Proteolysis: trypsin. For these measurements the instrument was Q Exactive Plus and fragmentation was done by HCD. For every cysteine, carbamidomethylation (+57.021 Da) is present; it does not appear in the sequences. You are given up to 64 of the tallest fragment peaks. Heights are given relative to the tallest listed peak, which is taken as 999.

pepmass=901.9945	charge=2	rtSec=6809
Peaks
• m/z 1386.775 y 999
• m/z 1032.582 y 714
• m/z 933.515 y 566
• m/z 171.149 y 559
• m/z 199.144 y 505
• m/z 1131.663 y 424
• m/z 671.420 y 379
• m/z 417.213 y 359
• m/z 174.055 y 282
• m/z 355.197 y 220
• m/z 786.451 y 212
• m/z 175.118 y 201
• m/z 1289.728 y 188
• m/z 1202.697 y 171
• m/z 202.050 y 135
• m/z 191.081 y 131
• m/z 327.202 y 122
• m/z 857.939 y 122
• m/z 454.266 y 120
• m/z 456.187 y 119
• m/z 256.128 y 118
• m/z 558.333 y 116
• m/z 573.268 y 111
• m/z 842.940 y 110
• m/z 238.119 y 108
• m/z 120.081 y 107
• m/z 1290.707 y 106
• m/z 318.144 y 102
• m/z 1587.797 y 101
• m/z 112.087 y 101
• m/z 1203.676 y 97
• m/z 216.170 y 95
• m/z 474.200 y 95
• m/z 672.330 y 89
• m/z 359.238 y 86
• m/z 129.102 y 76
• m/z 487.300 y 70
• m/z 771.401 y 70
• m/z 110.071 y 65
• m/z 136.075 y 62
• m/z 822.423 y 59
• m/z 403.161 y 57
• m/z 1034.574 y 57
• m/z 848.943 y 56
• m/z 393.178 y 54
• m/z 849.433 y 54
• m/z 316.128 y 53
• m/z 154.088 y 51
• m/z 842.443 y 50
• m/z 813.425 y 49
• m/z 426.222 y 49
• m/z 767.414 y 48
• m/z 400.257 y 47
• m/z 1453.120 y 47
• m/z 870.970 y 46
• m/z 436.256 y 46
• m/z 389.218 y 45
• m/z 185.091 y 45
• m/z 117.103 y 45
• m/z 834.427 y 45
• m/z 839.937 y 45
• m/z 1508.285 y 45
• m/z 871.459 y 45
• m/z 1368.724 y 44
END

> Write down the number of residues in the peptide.
Number of residues: 16.

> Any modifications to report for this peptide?
Yes, specifically dioxidation on W3.

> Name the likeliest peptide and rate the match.
VVW[Dioxidation]PSAVVFDLAQALR 0.90

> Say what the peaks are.
- 112.087: immonium R-NH3
- 120.081: immonium F
- 171.149: a2+
- 175.118: y1+
- 185.091: int(PS)
- 199.144: b2+
- 238.119: int(PSA-H2O)
- 256.128: int(PSA)
- 316.128: int(W[Dioxidation]P)
- 318.144: int(VW[Dioxidation])
- 355.197: int(PSAV)
- 359.238: y3+
- 389.218: a3+
- 403.161: int(W[Dioxidation]PS)
- 417.213: b3+
- 454.266: int(PSAVV)
- 474.200: int(W[Dioxidation]PSA)
- 487.300: y4+
- 558.333: y5+
- 671.420: y6+
- 672.330: b6+
- 771.401: b7+
- 786.451: y7+
- 933.515: y8+
- 1032.582: y9+
- 1131.663: y10+
- 1202.697: y11+
- 1289.728: y12+
- 1386.775: y13+
- 1587.797: y14-NH3+

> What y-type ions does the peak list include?
y1, y3, y4, y5, y6, y7, y8, y9, y10, y11, y12 and y13.

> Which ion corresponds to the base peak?
Ion: y13+. m/z: 1386.775. Corresponds to the last 13 residues (PSAVVFDLAQALR), charge 1+.

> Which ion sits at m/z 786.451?
Identity of m/z 786.451: y7+ - the last 7 residues (DLAQALR), charge 1+.

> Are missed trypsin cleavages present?
There are none.